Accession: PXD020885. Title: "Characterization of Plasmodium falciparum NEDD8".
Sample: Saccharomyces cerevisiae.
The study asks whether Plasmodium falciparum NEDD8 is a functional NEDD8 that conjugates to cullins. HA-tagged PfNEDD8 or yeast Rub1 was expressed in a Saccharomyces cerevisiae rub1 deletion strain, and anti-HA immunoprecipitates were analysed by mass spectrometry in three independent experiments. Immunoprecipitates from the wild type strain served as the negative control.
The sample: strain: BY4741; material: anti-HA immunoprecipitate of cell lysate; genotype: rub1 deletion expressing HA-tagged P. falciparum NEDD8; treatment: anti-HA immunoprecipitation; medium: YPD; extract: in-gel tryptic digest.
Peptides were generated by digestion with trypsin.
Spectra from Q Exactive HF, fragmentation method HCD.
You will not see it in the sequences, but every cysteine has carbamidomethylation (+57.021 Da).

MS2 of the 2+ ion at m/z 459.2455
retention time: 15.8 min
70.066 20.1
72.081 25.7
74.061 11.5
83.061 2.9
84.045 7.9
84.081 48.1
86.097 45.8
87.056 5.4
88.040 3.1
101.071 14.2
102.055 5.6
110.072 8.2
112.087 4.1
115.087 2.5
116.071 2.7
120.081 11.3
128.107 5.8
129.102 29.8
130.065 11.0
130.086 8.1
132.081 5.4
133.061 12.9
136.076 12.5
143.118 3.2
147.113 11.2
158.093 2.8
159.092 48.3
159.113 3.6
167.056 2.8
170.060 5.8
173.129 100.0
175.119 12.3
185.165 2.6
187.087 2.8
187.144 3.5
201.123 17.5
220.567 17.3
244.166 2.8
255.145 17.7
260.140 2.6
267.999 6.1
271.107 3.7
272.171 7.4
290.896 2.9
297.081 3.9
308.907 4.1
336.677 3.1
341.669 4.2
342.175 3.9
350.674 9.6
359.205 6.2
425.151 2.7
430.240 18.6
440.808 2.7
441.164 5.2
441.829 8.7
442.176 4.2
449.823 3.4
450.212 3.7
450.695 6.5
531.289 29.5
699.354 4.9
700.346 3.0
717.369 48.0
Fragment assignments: 175.119 = y1 +R, 272.171 = y2 +P, 359.205 = y3 +S, 430.240 = y4 +A, 531.289 = y5 +T, 717.369 = y6 +W, 201.123 = b2 +TV, 158.093 = y1-17, 255.145 = y2-17, 342.175 = y3-17, 699.354 = y6-18, 700.346 = y6-17, 350.674 = y6-17^2, 74.061 = a1, 173.129 = a2, 70.066 = imm. P, 72.081 = imm. V, 112.087 = imm. R-17, 159.092 = imm. W
Peptide candidates:
- TVWTASPR (prob. 99%)
Modified residues: none
Calculated monoisotopic mass: 916.4767 Da
Bonds covered: 6 of 7
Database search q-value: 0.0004
Source protein: Cytosolic neutral trehalase (NTH1, P32356)
Protein positions: 397-404
Precursor neutral mass: 916.476 Da
Order taken from the database: T1-V2